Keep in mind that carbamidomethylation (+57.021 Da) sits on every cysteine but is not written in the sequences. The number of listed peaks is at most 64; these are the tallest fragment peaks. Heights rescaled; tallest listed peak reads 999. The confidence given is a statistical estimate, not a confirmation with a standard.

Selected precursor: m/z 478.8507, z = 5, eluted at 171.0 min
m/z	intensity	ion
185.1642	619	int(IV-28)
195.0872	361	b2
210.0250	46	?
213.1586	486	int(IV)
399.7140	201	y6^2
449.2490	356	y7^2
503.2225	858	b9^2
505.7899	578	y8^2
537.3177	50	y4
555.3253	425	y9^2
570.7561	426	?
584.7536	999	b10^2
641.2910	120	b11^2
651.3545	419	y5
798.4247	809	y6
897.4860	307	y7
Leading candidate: GHKEEHATDYIVLVFNAYRK
Reliability: 90%
Modifications: none; Elemental formula: C109H164N30O31; Mass error: -0.3 ppm; Explained intensity: 93%; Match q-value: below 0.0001; Neutral mass: 2389.217 Da; Residues the ladder does not order: G1-H2, K3-D9, A17-K20

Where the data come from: The material is from Pseudomonas putida KT2440. Sample conditions: strain: PaW85 (KT2440 isogenic); material: whole cells; genotype: wild type; medium: M9 glucose + casamino acids; time: mid-log phase. The proteins underwent trypsin digestion. Which instrument? LTQ Orbitrap XL.